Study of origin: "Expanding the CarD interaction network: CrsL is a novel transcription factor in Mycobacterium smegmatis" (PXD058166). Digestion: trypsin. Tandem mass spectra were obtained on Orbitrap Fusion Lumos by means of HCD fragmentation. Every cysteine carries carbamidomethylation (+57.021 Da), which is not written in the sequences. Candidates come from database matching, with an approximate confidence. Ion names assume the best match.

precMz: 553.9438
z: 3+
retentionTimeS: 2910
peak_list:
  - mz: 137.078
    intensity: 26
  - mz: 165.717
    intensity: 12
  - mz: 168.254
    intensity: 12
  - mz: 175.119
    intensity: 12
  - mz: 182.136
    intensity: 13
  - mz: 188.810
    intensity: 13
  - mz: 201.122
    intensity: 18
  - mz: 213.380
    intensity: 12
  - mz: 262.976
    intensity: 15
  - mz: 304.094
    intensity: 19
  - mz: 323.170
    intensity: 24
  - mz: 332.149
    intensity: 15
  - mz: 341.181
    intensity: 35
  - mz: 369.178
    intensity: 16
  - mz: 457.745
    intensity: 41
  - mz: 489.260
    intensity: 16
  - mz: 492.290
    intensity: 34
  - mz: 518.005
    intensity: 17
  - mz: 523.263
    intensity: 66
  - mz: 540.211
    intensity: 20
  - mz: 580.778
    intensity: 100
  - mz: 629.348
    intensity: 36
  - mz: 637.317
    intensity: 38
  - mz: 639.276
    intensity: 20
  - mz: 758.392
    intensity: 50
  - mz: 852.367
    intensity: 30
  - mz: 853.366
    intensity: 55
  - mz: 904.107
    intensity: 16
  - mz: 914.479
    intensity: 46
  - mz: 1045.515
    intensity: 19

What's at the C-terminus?
The residue is arginine (R).

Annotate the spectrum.
175.119 [y1+], 492.290 [y4+], 629.348 [y5+], 758.392 [y6+], 914.479 [y8+], 457.745 [y8++], 1045.515 [y9+], 523.263 [y9++], 580.778 [y10++], 637.317 [y11++], 369.178 [b4-H2O+], 201.122 [int SL], 304.094 [int DMG]

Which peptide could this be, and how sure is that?
  EGSLIDMGVEHGFIR 0.99